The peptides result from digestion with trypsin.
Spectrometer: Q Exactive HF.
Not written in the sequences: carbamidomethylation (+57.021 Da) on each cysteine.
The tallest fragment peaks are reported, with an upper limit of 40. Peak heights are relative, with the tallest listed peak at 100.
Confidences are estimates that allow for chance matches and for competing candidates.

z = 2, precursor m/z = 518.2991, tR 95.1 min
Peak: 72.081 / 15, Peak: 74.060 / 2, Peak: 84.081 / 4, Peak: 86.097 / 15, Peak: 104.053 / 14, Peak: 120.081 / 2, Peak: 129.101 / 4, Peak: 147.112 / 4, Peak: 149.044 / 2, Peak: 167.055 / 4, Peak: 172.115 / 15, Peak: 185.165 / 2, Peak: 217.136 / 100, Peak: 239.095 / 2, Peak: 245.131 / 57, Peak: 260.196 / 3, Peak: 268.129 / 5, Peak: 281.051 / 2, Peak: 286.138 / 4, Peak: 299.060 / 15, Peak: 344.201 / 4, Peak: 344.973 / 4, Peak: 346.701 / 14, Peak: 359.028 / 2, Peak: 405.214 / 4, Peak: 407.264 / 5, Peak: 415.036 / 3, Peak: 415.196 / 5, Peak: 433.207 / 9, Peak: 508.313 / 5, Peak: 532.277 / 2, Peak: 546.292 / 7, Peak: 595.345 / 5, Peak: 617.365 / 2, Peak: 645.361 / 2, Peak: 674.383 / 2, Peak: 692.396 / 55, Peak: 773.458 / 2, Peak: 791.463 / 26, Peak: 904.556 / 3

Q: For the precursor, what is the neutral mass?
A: With 1.00728 as the proton mass, (m/z − 1.00728) × 2 = 1034.584 Da.

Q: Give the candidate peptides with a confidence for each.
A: MIVPSTFLK (99%)

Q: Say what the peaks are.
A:
- y1, 147.112
- y2, 260.196
- y3, 407.264
- y4, 508.313
- y5, 595.345
- y6, 692.396
- y6^2, 346.701
- y7, 791.463
- y8, 904.556
- b2, 245.131
- b3, 344.201
- y1-H2O, 129.101
- y6-H2O, 674.383
- y7-H2O, 773.458
- a2, 217.136
- int PST-H2O, 268.129
- int PST, 286.138
- int PSTF, 433.207
- int PSTFL, 546.292
- imm(V), 72.081
- imm(T), 74.060
- imm(K-NH3), 84.081
- imm(L/I), 86.097
- imm(M), 104.053
- imm(F), 120.081

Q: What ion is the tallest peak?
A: m/z: 217.136 | Ion: a2 | Description: the first 2 residues (MI), charge 1+, minus CO

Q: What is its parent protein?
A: FAD dependent acyl-CoA dehydrogenase (BATR1942_14330, A0ABN3ZFG1), residues 413 to 421.

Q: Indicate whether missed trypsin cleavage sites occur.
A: Missed sites: 0.